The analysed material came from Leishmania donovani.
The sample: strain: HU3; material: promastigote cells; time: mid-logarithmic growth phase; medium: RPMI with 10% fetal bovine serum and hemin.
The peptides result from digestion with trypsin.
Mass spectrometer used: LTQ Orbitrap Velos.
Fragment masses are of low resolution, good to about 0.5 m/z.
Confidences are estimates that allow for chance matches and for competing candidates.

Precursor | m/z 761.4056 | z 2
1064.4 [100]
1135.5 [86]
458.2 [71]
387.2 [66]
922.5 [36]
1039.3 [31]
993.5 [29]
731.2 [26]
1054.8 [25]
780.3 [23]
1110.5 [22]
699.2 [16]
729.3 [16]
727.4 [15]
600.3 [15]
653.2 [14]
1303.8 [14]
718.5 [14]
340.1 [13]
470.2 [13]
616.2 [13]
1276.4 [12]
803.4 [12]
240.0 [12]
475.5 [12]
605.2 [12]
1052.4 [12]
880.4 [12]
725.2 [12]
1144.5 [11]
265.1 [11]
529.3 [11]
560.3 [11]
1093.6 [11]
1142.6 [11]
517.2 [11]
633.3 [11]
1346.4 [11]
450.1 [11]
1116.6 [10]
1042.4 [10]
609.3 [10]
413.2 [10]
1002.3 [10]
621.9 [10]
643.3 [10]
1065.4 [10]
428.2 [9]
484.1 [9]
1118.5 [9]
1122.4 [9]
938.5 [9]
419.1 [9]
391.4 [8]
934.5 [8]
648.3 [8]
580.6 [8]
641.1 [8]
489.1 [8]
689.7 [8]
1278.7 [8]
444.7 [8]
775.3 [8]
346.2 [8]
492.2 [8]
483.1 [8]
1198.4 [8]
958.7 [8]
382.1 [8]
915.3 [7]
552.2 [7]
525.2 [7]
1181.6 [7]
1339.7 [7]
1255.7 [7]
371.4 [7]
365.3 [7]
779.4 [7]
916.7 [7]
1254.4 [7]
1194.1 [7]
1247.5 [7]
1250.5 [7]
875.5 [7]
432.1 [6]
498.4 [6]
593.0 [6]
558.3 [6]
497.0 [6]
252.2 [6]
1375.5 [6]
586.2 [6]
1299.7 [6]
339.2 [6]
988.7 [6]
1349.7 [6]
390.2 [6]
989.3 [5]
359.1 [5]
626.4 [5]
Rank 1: IVQAAPAEAAAAAPAAE
Confidence: 0.99
Lower-ranked matches: none found
Chemical formula: C66H108N18O23
Calculated monoisotopic mass: 1520.7835 Da
Error: +8.7 ppm
Explained intensity: 41%
Backbone bonds with an ion: 9 of 16
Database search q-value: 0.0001
Organism: Leishmania donovani
Fragment assignments:
m/z 387.2: y4
m/z 458.2: y5
m/z 529.3: y6
m/z 600.3: y7
m/z 633.3: b7-H2O
m/z 780.3: b8
m/z 922.5: b10
m/z 993.5: b11
m/z 1039.3: y12
m/z 1064.4: b12
m/z 1065.4: b12+i
m/z 1110.5: y13
m/z 1118.5: b13-NH3
m/z 1135.5: b13
m/z 1181.6: y14
m/z 1303.8: b15